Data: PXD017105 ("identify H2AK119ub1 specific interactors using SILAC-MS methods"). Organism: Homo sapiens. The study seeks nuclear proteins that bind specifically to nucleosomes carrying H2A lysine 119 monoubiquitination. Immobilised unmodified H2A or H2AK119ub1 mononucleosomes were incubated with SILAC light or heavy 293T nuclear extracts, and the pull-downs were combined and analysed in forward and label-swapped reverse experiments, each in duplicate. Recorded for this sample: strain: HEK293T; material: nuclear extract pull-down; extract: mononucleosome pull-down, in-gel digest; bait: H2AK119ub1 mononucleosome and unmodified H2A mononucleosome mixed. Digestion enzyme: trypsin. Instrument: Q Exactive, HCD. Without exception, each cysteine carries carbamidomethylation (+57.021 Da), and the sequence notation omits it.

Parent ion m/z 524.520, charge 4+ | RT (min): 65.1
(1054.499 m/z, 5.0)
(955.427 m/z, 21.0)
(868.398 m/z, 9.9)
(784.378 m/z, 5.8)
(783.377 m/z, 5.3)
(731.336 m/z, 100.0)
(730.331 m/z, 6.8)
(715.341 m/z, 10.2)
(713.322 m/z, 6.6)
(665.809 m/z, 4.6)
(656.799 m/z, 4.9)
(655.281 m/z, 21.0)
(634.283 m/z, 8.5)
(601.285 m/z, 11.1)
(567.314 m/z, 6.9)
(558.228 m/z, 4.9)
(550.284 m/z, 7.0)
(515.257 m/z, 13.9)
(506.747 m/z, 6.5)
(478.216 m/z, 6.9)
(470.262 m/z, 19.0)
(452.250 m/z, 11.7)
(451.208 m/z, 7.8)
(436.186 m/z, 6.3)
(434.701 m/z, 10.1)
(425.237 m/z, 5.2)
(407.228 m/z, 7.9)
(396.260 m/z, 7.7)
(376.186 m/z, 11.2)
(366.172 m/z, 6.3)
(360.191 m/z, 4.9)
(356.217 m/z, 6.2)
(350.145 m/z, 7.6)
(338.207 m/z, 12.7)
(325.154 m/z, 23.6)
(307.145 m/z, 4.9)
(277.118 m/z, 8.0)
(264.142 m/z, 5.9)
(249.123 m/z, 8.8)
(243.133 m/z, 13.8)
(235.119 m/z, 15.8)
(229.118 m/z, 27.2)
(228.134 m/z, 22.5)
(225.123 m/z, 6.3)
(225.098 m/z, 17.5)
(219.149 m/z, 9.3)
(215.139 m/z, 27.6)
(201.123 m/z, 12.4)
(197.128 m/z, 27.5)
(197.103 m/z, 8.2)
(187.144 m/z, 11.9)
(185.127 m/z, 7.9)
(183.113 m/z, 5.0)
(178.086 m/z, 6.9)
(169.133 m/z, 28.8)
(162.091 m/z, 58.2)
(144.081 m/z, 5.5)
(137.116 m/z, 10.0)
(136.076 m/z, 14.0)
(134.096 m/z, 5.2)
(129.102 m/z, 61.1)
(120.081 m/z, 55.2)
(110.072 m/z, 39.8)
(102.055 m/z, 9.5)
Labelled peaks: y1 (185.127) | y5 (634.283) | y6 (731.336) | y6++ (366.172) | y7 (868.398) | y7++ (434.701) | y8 (955.427) | y8++ (478.216) | y9 (1054.499) | y10++ (601.285) | y11++ (665.809) | y12++ (715.341) | b2 (243.133) | b3 (356.217) | b4 (470.262) | b5 (567.314) | y6-H2O (713.322) | y11-H2O++ (656.799) | b2-H2O (225.123) | b3-H2O (338.207) | b4-H2O (452.250) | b5-NH3 (550.284) | a1 (102.055) | a2 (215.139) | internal PV-CO (169.133) | internal SH-CO (197.103) | internal PV (197.128) | internal VE-CO (201.123) | internal SH (225.098) | internal LN (228.134) | internal VE (229.118) | internal HP (235.119) | internal EF-CO (249.123) | internal EF (277.118) | internal VEF (376.186) | internal PVVE (425.237) | H immonium (110.072) | F immonium (120.081)
Call: ELLNPVVEFVSHPSTTCR(+10.01), 0.99
Modifications: a heavy SILAC label on R18; Molecular formula: C85[13C]6H145N21[15N]4O29S; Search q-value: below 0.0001; Source protein: DNA-dependent protein kinase catalytic subunit (PRKDC, P78527); Protein positions: 2453-2470; Stretches of unproven order: E1-L2, S14-C17